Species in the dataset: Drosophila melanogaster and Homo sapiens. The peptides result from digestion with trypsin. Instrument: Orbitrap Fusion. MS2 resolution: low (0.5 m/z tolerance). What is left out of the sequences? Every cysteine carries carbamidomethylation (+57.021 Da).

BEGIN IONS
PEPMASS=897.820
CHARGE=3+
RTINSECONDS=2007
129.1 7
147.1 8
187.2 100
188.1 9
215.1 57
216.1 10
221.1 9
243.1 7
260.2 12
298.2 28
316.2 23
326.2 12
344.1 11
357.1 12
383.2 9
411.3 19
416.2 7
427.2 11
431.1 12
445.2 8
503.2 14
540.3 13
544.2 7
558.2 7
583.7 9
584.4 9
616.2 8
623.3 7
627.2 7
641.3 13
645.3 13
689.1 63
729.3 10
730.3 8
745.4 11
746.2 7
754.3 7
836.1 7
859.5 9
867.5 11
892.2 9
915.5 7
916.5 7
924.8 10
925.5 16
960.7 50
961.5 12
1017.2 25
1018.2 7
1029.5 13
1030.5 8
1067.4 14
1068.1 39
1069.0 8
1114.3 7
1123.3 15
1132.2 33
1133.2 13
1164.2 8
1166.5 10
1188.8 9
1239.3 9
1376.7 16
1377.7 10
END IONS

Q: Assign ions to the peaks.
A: y1 +K (147.1), y2 +L (260.2), y4 +NE (503.2), y5 +I (616.2), y6 +L (729.3), y8 +SV (915.5), y10 +HN (1166.5), y12 +PI (1376.7), y12++ (689.1), y13++ +I (745.4), y15++ +DE (867.5), y16++ +D (924.8), y17++ +A (960.7), y18++ +L (1017.2), y19++ +T (1067.4), y20++ +E (1132.2), y21++ +L (1188.8), y22++ +T (1239.3), b2 +TL (215.1), b3 +T (316.2), b5 +LE (558.2), y1-H2O (129.1), y20-H2O++ (1123.3), b3-H2O (298.2), b4-H2O (411.3), b5-H2O (540.3), a2 (187.2), y9 or b19-H2O++ (1029.5), precursor-H2O+++ (892.2), y12 13C (1377.7)

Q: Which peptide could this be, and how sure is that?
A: TLTLETLADDEIPIHNSVLINELK
Confidence: 0.99

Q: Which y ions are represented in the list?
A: y1, y2, y4, y5, y6, y8, y10, y12, y13, y15, y16, y17, y18, y19, y20, y21 and y22.

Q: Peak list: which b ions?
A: b2, b3 and b5.

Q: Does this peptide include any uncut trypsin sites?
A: None.